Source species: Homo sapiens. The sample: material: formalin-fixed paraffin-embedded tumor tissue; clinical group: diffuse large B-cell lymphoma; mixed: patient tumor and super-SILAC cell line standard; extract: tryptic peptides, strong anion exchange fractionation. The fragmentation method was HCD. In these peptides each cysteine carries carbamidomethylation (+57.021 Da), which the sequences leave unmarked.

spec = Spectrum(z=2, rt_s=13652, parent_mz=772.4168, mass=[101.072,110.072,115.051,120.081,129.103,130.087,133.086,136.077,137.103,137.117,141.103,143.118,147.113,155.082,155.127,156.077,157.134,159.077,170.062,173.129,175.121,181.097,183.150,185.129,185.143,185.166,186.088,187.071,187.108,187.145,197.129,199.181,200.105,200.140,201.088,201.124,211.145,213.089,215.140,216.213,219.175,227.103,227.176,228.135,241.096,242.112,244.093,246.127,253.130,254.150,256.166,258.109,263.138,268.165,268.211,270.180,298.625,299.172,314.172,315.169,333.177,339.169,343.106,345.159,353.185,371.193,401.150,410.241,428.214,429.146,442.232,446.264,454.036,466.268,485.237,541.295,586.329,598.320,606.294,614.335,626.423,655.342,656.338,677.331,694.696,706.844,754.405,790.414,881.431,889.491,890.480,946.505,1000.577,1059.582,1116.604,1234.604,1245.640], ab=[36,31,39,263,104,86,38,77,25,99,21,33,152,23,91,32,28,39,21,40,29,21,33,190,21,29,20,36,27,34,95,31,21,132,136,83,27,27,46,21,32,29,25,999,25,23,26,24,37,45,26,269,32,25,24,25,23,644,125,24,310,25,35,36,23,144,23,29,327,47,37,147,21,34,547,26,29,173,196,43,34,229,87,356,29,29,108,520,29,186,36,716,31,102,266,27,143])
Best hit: [+43.0058]-ALAEGLGVIACIGEK [high]
Chemical formula: C66H114N18O22S
Explained intensity: 74%
Bond coverage: 13 of 14
Order taken from the database: G13-E14
Ion assignments:
mz,ion
228.135,b2
946.505,y9
299.172,b3
485.237,b5
790.414,y7
677.331,y6
428.214,b4
333.177,y3
258.109,int(AEG)
1116.604,y11
655.342,b7
606.294,y5
185.129,int(LA)
889.491,y8
598.320,b6
147.113,y1
446.264,y4
371.193,int(LAEG)
201.088,int(AE)
200.140,a2
314.172,int(LAE)
754.405,b8
129.103,y1-H2O
1059.582,y10
130.087,y1-NH3
115.051,b1
159.077,int(EG-CO)
187.071,int(EG)
345.159,int(IAC)
157.134,int(LA-CO)
270.180,int(LGV)
315.169,y3-H2O